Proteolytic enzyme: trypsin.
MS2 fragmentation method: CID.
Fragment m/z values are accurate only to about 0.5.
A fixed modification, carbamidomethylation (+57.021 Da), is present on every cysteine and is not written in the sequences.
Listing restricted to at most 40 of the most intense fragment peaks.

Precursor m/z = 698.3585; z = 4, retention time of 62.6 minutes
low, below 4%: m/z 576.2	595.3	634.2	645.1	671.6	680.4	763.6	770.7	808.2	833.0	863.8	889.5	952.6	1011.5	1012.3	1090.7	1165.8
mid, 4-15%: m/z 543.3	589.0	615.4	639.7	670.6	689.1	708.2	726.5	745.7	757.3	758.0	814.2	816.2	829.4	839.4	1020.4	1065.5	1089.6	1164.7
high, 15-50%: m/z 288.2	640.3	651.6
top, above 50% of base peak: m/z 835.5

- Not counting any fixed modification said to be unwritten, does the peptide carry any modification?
  No modifications to list.

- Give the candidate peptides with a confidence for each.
  - TDQHLEDLIVHIVTPLVDHPDDIR	confident, 99%

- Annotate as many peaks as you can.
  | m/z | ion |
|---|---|
| 835.5 | b22+++ |
| 288.2 | y2 |
| 651.6 | b11++ or y17+++ |
| 689.1 | y12++ |
| 543.3 | y14+++ |
| 829.4 | b22-H2O+++ |
| 745.7 | y13++ |
| 615.4 | y5 |
| 1164.7 | b10 |
| 839.4 | b7 |
| 1065.5 | b9 |
| 589.0 | y10++ |
| 1165.8 | b10 isotope |
| 952.6 | b8 |
| 595.3 | b5 |

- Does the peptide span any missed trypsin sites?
  Count: 0.

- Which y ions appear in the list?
  y2, y5, y10, y12, y13 and y14.